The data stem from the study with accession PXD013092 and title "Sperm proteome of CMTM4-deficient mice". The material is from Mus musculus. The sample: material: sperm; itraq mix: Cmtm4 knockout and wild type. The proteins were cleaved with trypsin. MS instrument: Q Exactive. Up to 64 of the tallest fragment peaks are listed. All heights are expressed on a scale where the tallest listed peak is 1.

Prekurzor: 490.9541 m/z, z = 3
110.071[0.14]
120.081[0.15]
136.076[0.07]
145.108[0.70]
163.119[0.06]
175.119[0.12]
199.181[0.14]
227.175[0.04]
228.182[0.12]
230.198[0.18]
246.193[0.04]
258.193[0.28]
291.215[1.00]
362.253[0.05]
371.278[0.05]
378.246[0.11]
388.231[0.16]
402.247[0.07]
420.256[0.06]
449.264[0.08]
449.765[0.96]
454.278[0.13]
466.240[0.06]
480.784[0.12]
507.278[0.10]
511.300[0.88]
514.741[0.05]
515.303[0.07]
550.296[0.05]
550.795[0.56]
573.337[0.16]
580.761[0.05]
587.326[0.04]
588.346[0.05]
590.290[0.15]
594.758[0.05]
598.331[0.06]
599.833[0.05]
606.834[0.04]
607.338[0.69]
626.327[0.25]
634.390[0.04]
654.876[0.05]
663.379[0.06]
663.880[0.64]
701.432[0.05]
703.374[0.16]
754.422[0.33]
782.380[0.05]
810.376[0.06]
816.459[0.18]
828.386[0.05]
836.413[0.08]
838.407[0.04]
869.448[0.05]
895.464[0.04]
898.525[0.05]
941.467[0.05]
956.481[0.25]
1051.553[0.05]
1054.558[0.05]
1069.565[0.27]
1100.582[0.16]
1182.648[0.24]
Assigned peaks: 291.215 y1 | 454.278 y2 | 511.300 y3 | 626.327 y4 | 898.525 y5 | 449.765 y5++ | 507.278 y6++ | 1100.582 y7 | 550.795 y7++ | 607.338 y8++ | 258.193 b1 | 371.278 b2 | 573.337 b4 | 480.784 b6++ | 598.331 y8-H2O++ | 230.198 a1 | 388.231 int(DK[iTRAQ4plex]) | 588.346 int(ISDK[iTRAQ4plex]) | 590.290 int(SDK[iTRAQ4plex]D) | 136.076 immonium Y | 145.108 whole tag
Likeliest peptide: [iTRAQ4plex]-IISDK[iTRAQ4plex]DGYK[iTRAQ4plex]
Confidence in the match: very high, 99%
Other contenders: n/a
Bond coverage: 8 of 8 | Taxon: Mus musculus | Order taken from the database: none